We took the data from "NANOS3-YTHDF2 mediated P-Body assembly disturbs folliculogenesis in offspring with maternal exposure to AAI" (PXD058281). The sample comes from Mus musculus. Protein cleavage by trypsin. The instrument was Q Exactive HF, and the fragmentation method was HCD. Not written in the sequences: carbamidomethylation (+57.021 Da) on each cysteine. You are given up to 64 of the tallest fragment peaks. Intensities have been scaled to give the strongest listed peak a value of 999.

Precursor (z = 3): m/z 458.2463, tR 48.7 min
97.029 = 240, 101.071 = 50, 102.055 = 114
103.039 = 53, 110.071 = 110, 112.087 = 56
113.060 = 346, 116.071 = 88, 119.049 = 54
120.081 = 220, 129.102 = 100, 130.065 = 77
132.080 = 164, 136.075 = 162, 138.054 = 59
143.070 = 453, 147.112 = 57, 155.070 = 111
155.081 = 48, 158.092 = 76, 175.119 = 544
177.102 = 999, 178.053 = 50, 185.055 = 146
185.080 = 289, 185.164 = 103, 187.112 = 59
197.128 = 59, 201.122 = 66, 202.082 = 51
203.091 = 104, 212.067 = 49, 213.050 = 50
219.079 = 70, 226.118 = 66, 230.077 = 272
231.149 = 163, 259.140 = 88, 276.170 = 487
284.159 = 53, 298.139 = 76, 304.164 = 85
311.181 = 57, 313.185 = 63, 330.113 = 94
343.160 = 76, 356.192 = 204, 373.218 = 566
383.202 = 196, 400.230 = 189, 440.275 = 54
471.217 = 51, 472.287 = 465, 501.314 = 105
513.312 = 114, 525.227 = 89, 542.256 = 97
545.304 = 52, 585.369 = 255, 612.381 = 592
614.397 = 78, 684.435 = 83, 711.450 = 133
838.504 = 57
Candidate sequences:
#1 DNIQAM[Oxidation]VIVPTR (prob. 0.99)
Modifications: oxidation on M6; Chemical formula: C58H101N17O19S; Calculated mass: 1371.7180 Da; Error: -0.7 ppm; Explained intensity: 32%; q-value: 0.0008; Protein: Probable ATP-dependent RNA helicase DDX6 (Ddx6, P54823); Protein positions: 163-174; Protein's organism: Mus musculus; Residues the ladder does not order: D1-N2, P10-T11
Ions assigned: [(101.071, "immonium Q"), (112.087, "immonium R-NH3"), (158.092, "y1-NH3+"), (175.119, "y1+"), (187.112, "y3++"), (202.082, "a2+"), (212.067, "b2-H2O+"), (213.050, "b2-NH3+"), (230.077, "b2+"), (259.140, "y2-NH3+"), (313.185, "int(IQA)"), (343.160, "b3+"), (356.192, "y3-NH3+"), (373.218, "y3+"), (471.217, "b4+"), (472.287, "y4+"), (525.227, "b5-NH3+"), (542.256, "b5+"), (585.369, "y5+"), (684.435, "y6+")]